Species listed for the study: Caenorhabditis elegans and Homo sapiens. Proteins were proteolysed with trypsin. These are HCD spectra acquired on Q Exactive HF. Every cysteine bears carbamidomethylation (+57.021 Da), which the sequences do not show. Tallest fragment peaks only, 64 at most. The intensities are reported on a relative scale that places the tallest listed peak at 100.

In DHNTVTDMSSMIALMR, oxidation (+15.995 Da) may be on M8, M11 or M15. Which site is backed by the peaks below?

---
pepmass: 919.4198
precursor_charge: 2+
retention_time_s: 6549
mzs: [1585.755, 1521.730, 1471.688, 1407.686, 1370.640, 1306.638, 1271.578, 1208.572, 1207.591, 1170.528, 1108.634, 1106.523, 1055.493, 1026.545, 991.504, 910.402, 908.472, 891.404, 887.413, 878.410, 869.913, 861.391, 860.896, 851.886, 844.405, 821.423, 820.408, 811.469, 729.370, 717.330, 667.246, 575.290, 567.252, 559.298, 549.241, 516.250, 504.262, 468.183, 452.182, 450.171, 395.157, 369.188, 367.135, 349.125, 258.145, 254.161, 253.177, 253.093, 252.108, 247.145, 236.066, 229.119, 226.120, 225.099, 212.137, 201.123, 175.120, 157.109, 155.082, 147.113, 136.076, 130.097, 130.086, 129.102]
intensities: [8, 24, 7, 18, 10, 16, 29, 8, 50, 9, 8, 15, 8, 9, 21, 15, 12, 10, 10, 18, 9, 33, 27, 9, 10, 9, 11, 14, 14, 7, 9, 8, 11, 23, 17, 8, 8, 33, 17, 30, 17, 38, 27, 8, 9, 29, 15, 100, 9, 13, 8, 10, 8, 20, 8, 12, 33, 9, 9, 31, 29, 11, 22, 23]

The site turns out to be M8: DHNTVTDM(ox)SSMIALMR. Putting the modification on M8 matches y7 at 821.423 and y8 at 908.472; putting it on M11 does not. Localization to M8 is in line with y7 at 821.423 and y8 at 908.472; localization to M15 is not.

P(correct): 0.95
Peak assignments: 175.120 y1, 821.423 y7, 908.472 y8, 1055.493 y9, 1170.528 y10, 1271.578 y11, 1370.640 y12, 1471.688 y13, 1585.755 y14, 253.093 b2, 367.135 b3, 468.183 b4, 567.252 b5, 157.109 y1-H2O, 991.504 y9-CH4SO, 1407.686 y13-CH4SO, 1521.730 y14-CH4SO, 349.125 b3-H2O, 450.171 b4-H2O, 549.241 b5-H2O, 225.099 a2, 887.413 precursor-CH4SO^2+, 910.402 precursor-H2O^2+